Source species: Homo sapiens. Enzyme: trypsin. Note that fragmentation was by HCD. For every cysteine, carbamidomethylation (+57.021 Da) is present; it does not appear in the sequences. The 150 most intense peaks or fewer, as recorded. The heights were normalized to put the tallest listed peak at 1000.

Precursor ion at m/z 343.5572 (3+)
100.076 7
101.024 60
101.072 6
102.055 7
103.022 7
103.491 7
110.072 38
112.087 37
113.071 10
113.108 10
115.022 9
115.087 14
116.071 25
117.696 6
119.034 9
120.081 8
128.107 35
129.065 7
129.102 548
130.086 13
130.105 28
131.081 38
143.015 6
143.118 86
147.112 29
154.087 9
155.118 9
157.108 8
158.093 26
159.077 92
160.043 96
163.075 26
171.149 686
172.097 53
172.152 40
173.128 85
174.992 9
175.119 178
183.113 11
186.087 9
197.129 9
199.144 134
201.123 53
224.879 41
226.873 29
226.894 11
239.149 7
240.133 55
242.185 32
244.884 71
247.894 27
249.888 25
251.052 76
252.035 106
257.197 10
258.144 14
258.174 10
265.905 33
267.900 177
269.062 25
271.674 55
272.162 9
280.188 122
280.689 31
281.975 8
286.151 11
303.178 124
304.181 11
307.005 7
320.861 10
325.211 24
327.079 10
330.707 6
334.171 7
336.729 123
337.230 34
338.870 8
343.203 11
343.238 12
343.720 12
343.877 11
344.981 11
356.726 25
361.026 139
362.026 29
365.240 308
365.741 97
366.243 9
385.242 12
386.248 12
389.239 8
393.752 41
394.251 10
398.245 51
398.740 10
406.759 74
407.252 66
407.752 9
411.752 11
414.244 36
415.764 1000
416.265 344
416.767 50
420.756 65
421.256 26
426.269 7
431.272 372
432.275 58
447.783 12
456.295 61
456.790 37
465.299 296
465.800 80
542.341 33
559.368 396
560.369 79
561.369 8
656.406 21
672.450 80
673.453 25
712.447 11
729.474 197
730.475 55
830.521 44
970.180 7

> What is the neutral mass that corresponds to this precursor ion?
1027.650 Da, calculated as (m/z − 1.00728) × 3.

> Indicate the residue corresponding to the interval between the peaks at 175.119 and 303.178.
It works out to 128.059, which fits glutamine (Q) (residue mass 128.059).

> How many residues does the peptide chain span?
9 residues.

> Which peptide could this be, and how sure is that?
VVTGLKKQR (99%)

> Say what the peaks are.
{"101.072": "imm. Q", "112.087": "imm. R-NH3", "131.081": "TG-CO internal", "157.108": "y1-H2O", "158.093": "y1-NH3", "159.077": "TG internal", "171.149": "a2", "172.152": "a2 iso1", "173.128": "VT-CO internal", "175.119": "y1", "183.113": "VT-H2O internal", "199.144": "b2", "201.123": "VT internal", "240.133": "VTG-H2O internal", "242.185": "LK internal", "257.197": "KK internal", "258.144": "VTG internal", "271.674": "y4-NH3++", "272.162": "TGL internal", "280.188": "y4++", "280.689": "y4++ iso1", "286.151": "y2-NH3", "303.178": "y2", "304.181": "y2 iso1", "336.729": "y5++", "337.230": "y5++ iso1", "356.726": "y6-NH3++", "365.240": "y6++", "365.741": "y6++ iso1", "366.243": "y6++ iso2", "406.759": "y7-H2O++", "407.252": "y7-NH3++", "407.752": "y7-NH3++ iso1", "414.244": "y3-NH3", "415.764": "y7++", "416.265": "y7++ iso1", "416.767": "y7++ iso2", "431.272": "y3", "432.275": "y3 iso1", "456.295": "y8-H2O++", "456.790": "y8-NH3++", "465.299": "y8++", "465.800": "y8++ iso1", "542.341": "y4-NH3", "559.368": "y4", "560.369": "y4 iso1", "561.369": "y4 iso2", "672.450": "y5", "673.453": "y5 iso1", "712.447": "y6-NH3", "729.474": "y6", "730.475": "y6 iso1", "830.521": "y7"}